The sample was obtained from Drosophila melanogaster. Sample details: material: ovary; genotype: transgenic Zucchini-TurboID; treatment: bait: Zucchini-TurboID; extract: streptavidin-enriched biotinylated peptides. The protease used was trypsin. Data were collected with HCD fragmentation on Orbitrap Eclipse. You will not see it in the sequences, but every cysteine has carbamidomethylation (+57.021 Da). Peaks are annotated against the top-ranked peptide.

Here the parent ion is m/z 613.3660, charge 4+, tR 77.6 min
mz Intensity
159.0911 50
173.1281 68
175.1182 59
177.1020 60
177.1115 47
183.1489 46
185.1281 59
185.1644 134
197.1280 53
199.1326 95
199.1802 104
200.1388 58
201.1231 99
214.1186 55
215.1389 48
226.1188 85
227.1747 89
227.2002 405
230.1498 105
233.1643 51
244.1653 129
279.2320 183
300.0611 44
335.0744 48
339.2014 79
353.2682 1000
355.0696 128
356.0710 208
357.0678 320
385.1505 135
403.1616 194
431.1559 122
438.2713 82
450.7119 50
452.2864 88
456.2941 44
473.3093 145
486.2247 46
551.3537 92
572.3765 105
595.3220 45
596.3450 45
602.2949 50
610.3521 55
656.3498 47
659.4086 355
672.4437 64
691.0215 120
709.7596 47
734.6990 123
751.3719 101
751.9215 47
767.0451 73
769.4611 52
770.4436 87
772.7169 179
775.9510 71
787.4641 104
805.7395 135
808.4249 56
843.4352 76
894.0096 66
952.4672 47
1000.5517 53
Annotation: y2 +PK = 244.1653; y4 +TK = 473.3093; y5 +V = 572.3765; y6 +S = 659.4086; y7 +Q = 787.4641; y16^2 = 894.0096; y16^3 = 596.3450; b2 +VP = 197.1280; b4 +QL = 438.2713; b5 +I = 551.3537; b14^2 = 775.9510; y7-H2O = 769.4611; y7-NH3 = 770.4436
Leading candidate: VPQLIITAICKALEIQSVTKPK
Est. probability: 90%
Modifications: only the fixed ones
Formula: C111H196N28O31S
Error: +0.3 ppm
Explained intensity: 19%
Bonds covered: 10 of 21
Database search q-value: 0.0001
Order taken from the database: V1-P2, Q3-L4, T7-E14, T19-K20, P21-K22